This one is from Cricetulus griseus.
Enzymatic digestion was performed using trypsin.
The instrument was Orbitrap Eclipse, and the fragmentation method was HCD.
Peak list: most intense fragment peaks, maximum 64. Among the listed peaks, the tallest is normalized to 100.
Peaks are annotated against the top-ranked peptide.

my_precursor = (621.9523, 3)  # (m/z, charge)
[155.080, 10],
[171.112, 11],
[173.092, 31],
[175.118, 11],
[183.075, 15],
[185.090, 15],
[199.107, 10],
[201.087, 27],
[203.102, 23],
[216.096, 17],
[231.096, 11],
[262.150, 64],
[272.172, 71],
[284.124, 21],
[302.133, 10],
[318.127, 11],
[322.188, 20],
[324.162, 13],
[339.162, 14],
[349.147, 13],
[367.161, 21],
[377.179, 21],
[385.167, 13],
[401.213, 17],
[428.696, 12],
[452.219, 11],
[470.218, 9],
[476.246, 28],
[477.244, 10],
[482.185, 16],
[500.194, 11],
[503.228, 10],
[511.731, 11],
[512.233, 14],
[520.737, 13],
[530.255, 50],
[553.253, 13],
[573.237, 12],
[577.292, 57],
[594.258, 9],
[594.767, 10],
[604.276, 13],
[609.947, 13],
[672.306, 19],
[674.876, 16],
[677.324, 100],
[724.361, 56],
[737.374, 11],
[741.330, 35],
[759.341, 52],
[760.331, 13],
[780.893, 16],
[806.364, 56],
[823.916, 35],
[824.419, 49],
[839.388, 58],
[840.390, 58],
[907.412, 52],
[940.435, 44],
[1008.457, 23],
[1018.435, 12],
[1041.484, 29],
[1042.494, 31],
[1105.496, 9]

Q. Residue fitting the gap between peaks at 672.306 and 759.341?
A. Between the peaks lies a gap of 87.035, matching serine (S), for which the residue mass is 87.032.

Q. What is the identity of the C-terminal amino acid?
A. R, that is, arginine.

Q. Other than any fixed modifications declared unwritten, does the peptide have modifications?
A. Nope.

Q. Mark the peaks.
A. 171.112 = internal PT-CO, 175.118 = y1, 185.090 = internal SP, 199.107 = internal PT, 203.102 = internal TT, 231.096 = internal TE, 272.172 = y2, 324.162 = b3, 339.162 = y5++, 349.147 = internal QGY, 401.213 = y3, 428.696 = b8++, 452.219 = b4, 470.218 = b9-H2O++, 512.233 = y4-H2O, 520.737 = b10-H2O++, 530.255 = y4, 553.253 = y9++, 594.258 = b11++, 672.306 = b6, 677.324 = y5, 741.330 = b7-H2O, 759.341 = b7, 806.364 = y6, 839.388 = y14++, 907.412 = y7, 940.435 = b9-NH3, 1008.457 = y8, 1041.484 = b10-NH3, 1042.494 = b10-NH3 isotope, 1105.496 = y9

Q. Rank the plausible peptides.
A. VSHQGYSPTTEFEEPR
Match probability: 99%
Probably co-isolated: EATTDFTVDSR/2 at m/z 621.28, with 201.087 = b2, 262.150 = y2, 302.133 = b3, 377.179 = y3, 476.246 = y4, 577.292 = y5, 724.361 = y6